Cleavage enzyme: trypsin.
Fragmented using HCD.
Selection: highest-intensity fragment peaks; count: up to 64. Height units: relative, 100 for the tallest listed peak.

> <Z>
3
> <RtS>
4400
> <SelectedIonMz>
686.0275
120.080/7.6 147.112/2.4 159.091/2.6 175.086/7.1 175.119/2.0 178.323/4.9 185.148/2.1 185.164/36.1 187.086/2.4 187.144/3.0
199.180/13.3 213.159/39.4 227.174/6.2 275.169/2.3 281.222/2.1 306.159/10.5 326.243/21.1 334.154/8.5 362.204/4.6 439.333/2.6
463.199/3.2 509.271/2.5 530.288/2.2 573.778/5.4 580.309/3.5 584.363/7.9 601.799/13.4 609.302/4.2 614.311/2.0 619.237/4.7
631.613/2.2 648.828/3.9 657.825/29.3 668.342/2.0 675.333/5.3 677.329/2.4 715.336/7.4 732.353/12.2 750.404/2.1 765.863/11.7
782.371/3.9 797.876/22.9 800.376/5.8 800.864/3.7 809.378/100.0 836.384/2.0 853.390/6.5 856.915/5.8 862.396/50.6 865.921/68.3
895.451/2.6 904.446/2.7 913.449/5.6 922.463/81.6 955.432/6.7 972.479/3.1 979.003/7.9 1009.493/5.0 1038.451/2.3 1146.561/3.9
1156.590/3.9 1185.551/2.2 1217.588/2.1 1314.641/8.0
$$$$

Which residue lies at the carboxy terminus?
Residue: lysine (K).

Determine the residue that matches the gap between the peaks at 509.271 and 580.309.
Between the peaks lies a gap of 71.038, matching alanine (A), for which the residue mass is 71.037.

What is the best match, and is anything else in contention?
VLLISTDPAHNLSDAFSQK [secure, 99%]

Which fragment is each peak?
ion	m/z
F immonium	120.080
y1	147.112
a2	185.164
internal LL-CO	199.180
b2	213.159
internal LL	227.174
y2	275.169
b3	326.243
y3	362.204
y4	509.271
y10²⁺	573.778
y5	580.309
y11²⁺	609.302
y12²⁺	657.825
y6-H2O	677.329
y13²⁺	715.336
y14²⁺	765.863
y7	782.371
y15-H2O²⁺	800.376
y15-NH3²⁺	800.864
y15²⁺	809.378
y16-H2O²⁺	856.915
y16²⁺	865.921
y8	895.451
y17-H2O²⁺	913.449
y17²⁺	922.463
y18²⁺	979.003
y9	1009.493
y10	1146.561
y11	1217.588
y12	1314.641

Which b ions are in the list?
b2 and b3.

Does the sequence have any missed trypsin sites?
No site was missed.

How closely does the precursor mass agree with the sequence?
Computed m/z 686.0285, giving -1.5 ppm error.